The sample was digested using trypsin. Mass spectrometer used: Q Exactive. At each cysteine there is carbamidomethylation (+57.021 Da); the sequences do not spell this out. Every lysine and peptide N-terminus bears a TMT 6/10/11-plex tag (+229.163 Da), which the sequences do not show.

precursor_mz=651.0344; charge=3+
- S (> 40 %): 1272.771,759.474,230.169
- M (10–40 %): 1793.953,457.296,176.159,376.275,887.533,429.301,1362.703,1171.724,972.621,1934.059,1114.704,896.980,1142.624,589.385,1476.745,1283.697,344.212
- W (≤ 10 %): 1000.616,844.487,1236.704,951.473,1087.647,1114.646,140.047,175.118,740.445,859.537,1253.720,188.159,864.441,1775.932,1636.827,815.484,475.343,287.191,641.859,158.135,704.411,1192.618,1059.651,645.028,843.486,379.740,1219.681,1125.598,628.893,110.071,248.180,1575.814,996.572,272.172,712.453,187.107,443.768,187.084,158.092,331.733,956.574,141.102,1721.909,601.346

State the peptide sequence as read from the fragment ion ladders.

The precursor at m/z 651.0344 with charge 3+ has a neutral mass of 1950.081 Da.

y-ion series, C-terminus onward, starting at 19.018 (water plus a proton):
y1 376.275: +357.257 = K(+229.16)
y2 475.343: +99.068 = V
y3 589.385: +114.042 = N
y4 704.411: +115.026 = D
y5 864.441: +160.030 = C(+57.02)
y6 951.473: +87.032 = S
y8 1192.618: +241.145 = a gap that may be L/I + Q (this step gives no order)
Difference between MH+ and the last y ion: 758.47 = a gap that this step does not resolve

With a proton (1.007) as the starting point, the b ladder from the N-terminus reads:
b(n) 759.474: +758.467 = a gap that this step does not resolve
b(n) 887.533: +128.059 = Q
b(n) 1000.616: +113.083 = L/I
b(n) 1087.647: +87.031 = S
b(n) 1362.703: +275.056 = a gap that may be C(+57.02) + D (this step gives no order)
b(n) 1476.745: +114.042 = N
b(n) 1575.814: +99.069 = V
Last b -> MH+ - H2O (whole peptide): 357.26 = K(+229.16)

So far the sequence reads {758.467}QLSCDNVK, with masses in place of the unread parts. Mass does not tell L from I, so L stands for either.

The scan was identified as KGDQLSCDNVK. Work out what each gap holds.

(tmt)-K(tmt)GD weighs 758.469, for the gap of 758.467.
Whole peptide: calculated 1950.081 Da, measured 1950.081.

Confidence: confident
Peaks accounted for: cleaved tag 230.169, y1+ 376.275, y2+ 475.343, y3+ 589.385, precursor-H2O+++ 645.028, y4+ 704.411, b3+ 759.474, a4+ 859.537, y5+ 864.441, b4+ 887.533, y6+ 951.473, a5+ 972.621, b5+ 1000.616, a6+ 1059.651, b6+ 1087.647, y8+ 1192.618, b8+ 1362.703, b9+ 1476.745, b10+ 1575.814